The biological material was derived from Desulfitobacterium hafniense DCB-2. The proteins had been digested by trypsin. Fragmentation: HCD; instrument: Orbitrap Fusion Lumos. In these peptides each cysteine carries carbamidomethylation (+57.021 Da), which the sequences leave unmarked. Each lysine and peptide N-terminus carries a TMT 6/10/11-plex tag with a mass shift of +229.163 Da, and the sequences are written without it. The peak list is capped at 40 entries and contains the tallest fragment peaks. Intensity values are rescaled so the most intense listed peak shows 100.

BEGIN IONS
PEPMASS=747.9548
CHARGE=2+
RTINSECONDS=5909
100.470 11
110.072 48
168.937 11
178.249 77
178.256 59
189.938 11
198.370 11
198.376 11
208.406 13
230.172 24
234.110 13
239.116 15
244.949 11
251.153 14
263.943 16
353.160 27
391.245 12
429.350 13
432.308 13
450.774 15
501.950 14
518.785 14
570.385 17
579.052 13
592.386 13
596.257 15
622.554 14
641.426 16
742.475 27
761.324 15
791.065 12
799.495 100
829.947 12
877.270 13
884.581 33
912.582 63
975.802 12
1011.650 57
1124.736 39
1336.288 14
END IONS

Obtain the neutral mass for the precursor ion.
It is 1493.895 Da, since (m/z − 1.00728) × 2 gives that value.

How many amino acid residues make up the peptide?
12 residues in total.

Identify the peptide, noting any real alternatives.
LINATGIVLHTN - 0.99

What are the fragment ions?
799.495 (b6), 912.582 (b7), 1011.650 (b8), 110.072 (imm(H)), 1124.736 (b9), 884.581 (a7), 353.160 (y3-18), 742.475 (b5), 230.172 (intact tag), 570.385 (b3), 641.426 (b4), 239.116 (internal-HT), 251.153 (internal-LH), 234.110 (y2)

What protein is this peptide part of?
L-seryl-tRNA(Sec) selenium transferase (selA, B8FUK2), residues 94 to 105.

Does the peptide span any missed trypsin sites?
No site was missed.